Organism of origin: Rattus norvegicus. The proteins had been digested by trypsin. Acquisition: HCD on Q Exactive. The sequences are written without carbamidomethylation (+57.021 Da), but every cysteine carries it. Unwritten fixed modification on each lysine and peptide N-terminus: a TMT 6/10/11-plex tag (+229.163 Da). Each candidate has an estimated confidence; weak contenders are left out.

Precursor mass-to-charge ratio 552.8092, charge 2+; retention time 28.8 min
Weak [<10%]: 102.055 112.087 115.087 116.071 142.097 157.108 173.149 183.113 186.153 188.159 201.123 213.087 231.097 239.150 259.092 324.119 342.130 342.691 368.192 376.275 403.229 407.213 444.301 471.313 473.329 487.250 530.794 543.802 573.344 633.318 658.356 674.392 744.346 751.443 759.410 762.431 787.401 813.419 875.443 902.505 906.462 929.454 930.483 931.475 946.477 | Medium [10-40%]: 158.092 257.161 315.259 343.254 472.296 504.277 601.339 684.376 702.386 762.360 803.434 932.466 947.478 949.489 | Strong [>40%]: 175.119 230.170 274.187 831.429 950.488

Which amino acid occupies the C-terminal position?
Arginine, written R.

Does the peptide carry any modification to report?
No, none.

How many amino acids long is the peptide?
The peptide has 7 residues.

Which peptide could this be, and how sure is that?
LEETEVR (99%)

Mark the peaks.
  175.119 y(1)
  274.187 y(2)
  403.229 y(3)
  504.277 y(4)
  633.318 y(5)
  762.360 y(6)
  343.254 b(1)
  472.296 b(2)
  601.339 b(3)
  702.386 b(4)
  831.429 b(5)
  157.108 y(1)-H2O
  158.092 y(1)-NH3
  257.161 y(2)-NH3
  487.250 y(4)-NH3
  744.346 y(6)-H2O
  684.376 b(4)-H2O
  813.419 b(5)-H2O
  315.259 a(1)
  444.301 a(2)
  573.344 a(3)
  674.392 a(4)
  803.434 a(5)
  543.802 precursor-H2O(2+)
  213.087 int(ET-H2O)
  231.097 int(ET)
  259.092 int(EE)
  102.055 imm. E
  112.087 imm. R-NH3
  230.170 intact tag